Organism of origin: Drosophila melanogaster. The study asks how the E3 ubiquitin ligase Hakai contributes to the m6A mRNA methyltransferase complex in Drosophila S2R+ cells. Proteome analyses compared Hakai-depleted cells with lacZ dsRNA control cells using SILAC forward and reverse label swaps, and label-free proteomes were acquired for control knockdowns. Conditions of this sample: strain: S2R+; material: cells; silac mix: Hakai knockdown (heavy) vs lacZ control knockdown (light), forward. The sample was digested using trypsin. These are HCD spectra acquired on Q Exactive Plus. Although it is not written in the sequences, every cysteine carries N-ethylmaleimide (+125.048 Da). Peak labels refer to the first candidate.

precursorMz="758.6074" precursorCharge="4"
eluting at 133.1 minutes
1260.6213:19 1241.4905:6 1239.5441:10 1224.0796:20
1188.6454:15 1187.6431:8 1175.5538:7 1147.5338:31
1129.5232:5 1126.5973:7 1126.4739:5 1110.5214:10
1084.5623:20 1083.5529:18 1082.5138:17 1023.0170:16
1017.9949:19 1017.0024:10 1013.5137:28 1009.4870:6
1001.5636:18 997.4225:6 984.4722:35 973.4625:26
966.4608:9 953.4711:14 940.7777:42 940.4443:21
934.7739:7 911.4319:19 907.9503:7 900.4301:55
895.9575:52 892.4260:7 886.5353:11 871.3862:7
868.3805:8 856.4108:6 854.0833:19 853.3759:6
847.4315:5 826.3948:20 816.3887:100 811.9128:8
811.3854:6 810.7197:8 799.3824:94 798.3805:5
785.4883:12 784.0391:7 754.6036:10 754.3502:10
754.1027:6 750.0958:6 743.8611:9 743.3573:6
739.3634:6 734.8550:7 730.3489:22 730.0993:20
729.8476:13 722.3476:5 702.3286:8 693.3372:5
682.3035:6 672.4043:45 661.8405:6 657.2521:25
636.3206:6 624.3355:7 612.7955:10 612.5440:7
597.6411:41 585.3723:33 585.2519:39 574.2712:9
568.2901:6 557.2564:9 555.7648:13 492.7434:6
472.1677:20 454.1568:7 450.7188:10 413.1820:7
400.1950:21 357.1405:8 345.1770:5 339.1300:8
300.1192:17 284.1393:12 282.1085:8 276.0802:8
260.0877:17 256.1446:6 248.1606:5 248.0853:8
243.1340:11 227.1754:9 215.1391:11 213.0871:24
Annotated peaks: 213.0871 = b2, 248.1606 = y2, 256.1446 = internal PW-CO, 260.0877 = internal SGD, 282.1085 = b3-H2O, 284.1393 = internal PW, 300.1192 = b3, 339.1300 = b4-H2O, 357.1405 = b4, 413.1820 = internal PWE, 454.1568 = b5-H2O, 472.1677 = b5, 555.7648 = y10(2+), 557.2564 = a6, 585.2519 = b6, 597.6411 = y17(3+), 624.3355 = y6, 657.2521 = internal PWEED, 661.8405 = y12(2+), 682.3035 = b7, 729.8476 = y27(4+), 730.0993 = y27(4+) isotope, 730.3489 = y27(4+) 2nd isotope, 739.3634 = y7, 754.1027 = p-H2O(4+), 754.3502 = p-NH3(4+), 754.6036 = p-NH3(4+) isotope, 784.0391 = y21(3+), 811.9128 = y15(2+), 816.3887 = y22(3+), 826.3948 = y8, 847.4315 = y16(2+), 854.0833 = y23(3+), 868.3805 = b8, 892.4260 = y24(3+), 895.9575 = y17(2+), 911.4319 = y25(3+), 940.4443 = y26(3+), 940.7777 = y26(3+) isotope, 953.4711 = y18(2+), 973.4625 = y9, 997.4225 = b9, 1009.4870 = y19-NH3(2+), 1017.9949 = y19(2+), 1082.5138 = y20(2+), 1110.5214 = y10, 1126.4739 = b10, 1175.5538 = y21(2+), 1224.0796 = y22(2+), 1241.4905 = b11
Proposed sequence: DPSGDLPWEEDPAGKDVLHFSDAASFTK
Confidence in the match: 99%
Mods: none
Chemical formula: C135H195N33O47
Monoisotopic mass: 3030.3883 Da
Precursor mass error: +4.0 ppm
Intensity explained: 53%
Bonds covered: 20 of 27
Observed mass: 3030.400 Da
Likely interfering peptide: LLNSYHQQVWDTLSPILSR, charge 3, m/z 757.41; its peaks: 227.1754 = b2, 585.3723 = y5, 672.4043 = y6, 785.4883 = y7, 886.5353 = y8, 1001.5636 = y9, 1083.5529 = b9, 1187.6431 = y10